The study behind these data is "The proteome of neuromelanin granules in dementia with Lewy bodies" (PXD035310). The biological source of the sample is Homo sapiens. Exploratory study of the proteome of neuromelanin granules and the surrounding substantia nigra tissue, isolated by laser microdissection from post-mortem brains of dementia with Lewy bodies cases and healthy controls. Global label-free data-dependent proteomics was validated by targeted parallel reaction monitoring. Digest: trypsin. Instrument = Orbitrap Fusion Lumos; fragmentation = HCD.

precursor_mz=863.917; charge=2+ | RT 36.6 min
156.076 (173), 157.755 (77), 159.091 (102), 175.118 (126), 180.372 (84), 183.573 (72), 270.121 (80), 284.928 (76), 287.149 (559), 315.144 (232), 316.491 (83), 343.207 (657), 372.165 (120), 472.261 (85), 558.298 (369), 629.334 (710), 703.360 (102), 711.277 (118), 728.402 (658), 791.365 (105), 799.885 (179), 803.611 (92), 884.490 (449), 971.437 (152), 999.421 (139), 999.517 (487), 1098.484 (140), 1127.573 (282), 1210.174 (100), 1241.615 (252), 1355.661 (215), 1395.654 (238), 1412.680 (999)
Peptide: (cam)-AWGNNQDGVVASQPAR
Conf.: moderate, 65%
Could also be: none of these [very weak, 35%]
Matched peaks: 1412.680 is y14+, 629.334 is y6+, 728.402 is y7+, 343.207 is y3+, 287.149 is a2+, 999.517 is y10+, 884.490 is y9+, 558.298 is y5+, 1127.573 is y11+, 1241.615 is y12+, 1395.654 is y14-NH3+, 315.144 is b2+, 1355.661 is y13+, 799.885 is y15++, 1098.484 is b10+, 999.421 is b9+, 175.118 is y1+, 372.165 is b3+, 711.277 is b6-NH3+, 791.365 is y15-NH3++, 159.091 is imm W